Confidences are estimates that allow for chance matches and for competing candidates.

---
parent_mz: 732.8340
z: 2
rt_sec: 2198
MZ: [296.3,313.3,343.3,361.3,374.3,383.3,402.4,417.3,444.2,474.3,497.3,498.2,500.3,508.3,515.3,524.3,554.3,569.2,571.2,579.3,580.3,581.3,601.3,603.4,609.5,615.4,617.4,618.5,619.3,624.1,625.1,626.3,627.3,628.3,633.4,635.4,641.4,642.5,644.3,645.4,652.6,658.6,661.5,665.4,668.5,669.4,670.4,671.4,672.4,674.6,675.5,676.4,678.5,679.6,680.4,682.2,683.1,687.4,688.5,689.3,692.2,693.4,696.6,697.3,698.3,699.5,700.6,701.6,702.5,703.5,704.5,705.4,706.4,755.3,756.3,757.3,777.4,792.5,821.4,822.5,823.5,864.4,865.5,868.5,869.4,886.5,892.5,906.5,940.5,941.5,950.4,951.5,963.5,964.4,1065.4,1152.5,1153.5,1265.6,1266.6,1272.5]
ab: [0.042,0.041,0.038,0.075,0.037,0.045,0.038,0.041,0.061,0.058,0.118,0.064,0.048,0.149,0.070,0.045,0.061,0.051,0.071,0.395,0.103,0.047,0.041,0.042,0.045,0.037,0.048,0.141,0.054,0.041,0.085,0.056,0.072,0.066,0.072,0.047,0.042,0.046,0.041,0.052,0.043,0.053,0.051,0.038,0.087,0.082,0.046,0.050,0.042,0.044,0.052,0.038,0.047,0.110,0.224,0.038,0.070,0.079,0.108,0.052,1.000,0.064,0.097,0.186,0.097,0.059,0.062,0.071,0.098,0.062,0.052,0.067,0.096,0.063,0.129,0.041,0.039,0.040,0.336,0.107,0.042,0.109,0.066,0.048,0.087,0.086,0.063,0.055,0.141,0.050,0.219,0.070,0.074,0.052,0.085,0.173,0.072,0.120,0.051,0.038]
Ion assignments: y6 692.2 | y5 579.3 | y7 821.4 | y8 950.4 | y10 1152.5 | y4 508.3 | b9-NH3 940.5 | b7-NH3 756.3 | y11 1265.6 | b5-H2O 497.3 | y7 M+1 822.5 | y5 M+1 580.3 | b8-NH3 869.4 | b8 886.5 | y9 1065.4 | y3 361.3 | y10 M+1 1153.5 | b6-NH3 627.3 | y8 M+1 951.5 | b5 515.3 | b7-H2O 755.3 | y11 M+1 1266.6 | b9-NH3 M+1 941.5 | b8-H2O 868.5 | b4-NH3 383.3 | b3 313.3 | b7-NH3 M+1 757.3 | b6 644.3 | b12-H2O 1272.5 | y3-H2O 343.3
Candidate: QALSDEEIAM[+15.9949]ADR (confidence 99%)
PTMs: oxidation on M10; Chemical formula: C58H97N17O25S; Theoretical neutral mass: 1463.6562 Da; Mass error: -1.9 ppm; Share of listed intensity explained: 48%; Cleavages seen: 9 of 12; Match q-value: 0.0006; From protein: Uncharacterized protein (PP_3441, Q88HB9); Species: Pseudomonas putida; Neutral mass: 1463.653 Da

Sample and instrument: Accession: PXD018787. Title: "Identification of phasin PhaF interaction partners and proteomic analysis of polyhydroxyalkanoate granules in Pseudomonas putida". Biological source: Pseudomonas putida KT2440. Pull-down eluates or isolated PHA granules run briefly on SDS-PAGE, two gel slices trypsin-digested; nanoLC on Acclaim PepMap C18 (110 min gradient), LTQ-Orbitrap Velos positive mode, top-15 CID. Experimental condition: strain: KT2440; material: PHA granules; medium: M63 nitrogen-limited minimal medium with 15 mM sodium octanoate; time: 24 hours; extract: sucrose gradient granule isolation. The proteins had been digested by trypsin. Mass spectrometer LTQ Orbitrap Velos, fragmentation CID. Low-resolution MS/MS; allow 0.5 m/z on fragment masses.